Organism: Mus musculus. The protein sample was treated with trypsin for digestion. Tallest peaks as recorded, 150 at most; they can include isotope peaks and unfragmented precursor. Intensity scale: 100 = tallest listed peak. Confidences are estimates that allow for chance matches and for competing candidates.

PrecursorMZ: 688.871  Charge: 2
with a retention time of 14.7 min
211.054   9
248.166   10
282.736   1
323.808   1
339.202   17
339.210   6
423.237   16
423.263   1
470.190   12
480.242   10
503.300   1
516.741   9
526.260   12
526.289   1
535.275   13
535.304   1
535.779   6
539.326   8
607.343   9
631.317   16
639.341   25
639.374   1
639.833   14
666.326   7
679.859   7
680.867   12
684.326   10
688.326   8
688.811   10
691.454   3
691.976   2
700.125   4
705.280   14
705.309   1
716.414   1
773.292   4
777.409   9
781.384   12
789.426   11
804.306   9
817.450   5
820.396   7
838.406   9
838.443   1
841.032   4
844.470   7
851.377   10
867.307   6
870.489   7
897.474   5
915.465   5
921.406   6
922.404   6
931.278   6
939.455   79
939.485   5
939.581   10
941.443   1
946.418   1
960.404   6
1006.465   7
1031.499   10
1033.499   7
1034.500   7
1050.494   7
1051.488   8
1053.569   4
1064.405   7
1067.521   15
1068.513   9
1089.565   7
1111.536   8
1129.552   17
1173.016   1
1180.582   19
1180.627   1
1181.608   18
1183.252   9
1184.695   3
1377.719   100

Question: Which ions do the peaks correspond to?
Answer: 480.242 y4+; 684.326 y6+ +GF; 781.384 y7+ +P; 838.406 y8+ +G; 939.455 y9+ +T; 1067.521 y10+ +Q; 1180.582 y11+ +L; 639.341 y12++ +P; 539.326 b5+; 897.474 b9+; 1129.552 b11+ +TM; 666.326 y6-H2O+; 820.396 y8-H2O+; 1050.494 y10-NH3+; 1111.536 b11-H2O+; 679.859 precursor-H2O++; 339.202 int. PLQ; 1051.488 y10-NH3+ isotope

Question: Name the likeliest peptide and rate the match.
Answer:
- VPLQTGPGFTMTK (confident)

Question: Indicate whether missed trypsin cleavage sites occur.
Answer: No, none.

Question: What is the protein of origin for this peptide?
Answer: IQ domain-containing protein N (Iqcn, A0A1D5RMD1), residues 393 to 405.